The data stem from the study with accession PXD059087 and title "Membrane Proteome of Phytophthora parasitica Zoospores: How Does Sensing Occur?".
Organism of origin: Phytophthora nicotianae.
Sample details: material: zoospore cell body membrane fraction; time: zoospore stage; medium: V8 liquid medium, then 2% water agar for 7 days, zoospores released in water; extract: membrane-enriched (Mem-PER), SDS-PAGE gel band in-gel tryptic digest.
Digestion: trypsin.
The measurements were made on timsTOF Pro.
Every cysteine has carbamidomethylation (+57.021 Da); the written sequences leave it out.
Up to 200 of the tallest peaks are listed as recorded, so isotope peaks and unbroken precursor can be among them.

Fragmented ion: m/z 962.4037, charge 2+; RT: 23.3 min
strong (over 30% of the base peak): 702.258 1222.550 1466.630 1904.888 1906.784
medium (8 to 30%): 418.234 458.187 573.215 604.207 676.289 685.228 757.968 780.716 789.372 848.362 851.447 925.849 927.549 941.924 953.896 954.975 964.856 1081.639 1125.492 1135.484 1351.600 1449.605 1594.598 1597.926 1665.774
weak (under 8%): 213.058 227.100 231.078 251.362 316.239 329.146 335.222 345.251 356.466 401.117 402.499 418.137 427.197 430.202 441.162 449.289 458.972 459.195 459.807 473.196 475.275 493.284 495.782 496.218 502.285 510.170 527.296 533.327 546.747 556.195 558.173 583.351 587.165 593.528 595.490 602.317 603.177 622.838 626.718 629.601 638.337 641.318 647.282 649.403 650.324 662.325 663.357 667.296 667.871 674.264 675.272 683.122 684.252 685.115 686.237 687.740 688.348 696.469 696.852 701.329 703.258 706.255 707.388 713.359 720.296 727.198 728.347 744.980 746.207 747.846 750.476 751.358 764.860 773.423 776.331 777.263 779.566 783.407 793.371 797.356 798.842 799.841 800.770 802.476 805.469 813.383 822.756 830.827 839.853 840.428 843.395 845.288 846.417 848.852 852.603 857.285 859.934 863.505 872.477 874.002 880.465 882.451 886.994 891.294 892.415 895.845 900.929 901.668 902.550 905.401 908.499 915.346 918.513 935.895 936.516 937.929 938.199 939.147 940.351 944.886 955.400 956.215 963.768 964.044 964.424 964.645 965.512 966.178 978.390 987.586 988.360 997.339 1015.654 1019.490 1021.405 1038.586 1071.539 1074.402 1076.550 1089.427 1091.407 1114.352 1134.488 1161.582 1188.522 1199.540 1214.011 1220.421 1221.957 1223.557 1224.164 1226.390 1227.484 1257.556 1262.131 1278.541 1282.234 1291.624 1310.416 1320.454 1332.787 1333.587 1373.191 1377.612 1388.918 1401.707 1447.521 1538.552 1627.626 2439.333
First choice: DNVEDEPYEEDEDVVK [90%]
Modifications: none; Calculated mass: 1922.7905 Da; Precursor mass error: +1.2 ppm; Intensity explained: 32%; Bonds covered: 7 of 15; Observed mass: 1922.793 Da; Order taken from the database: D1-V3, Y8-E9, E10-D13, V14-K16
Annotation: [(329.146, "b3"), (345.251, "y3"), (441.162, "b4-NH3"), (458.187, "b4"), (459.195, "b4 M+1"), (556.195, "b5-NH3"), (573.215, "b5"), (667.296, "y11-H2O 2+"), (674.264, "a6"), (675.272, "a6 M+1"), (676.289, "y11 2+"), (684.252, "b6-H2O"), (685.228, "b6-NH3"), (686.237, "b6-NH3 M+1"), (702.258, "b6"), (703.258, "b6 M+1"), (953.896, "parent-NH3 2+"), (1074.402, "b9-NH3"), (1091.407, "b9"), (1125.492, "y9"), (1222.550, "y10"), (1223.557, "y10 M+1"), (1333.587, "y11-H2O"), (1351.600, "y11"), (1447.521, "b12-NH3"), (1449.605, "y12-NH3"), (1466.630, "y12")]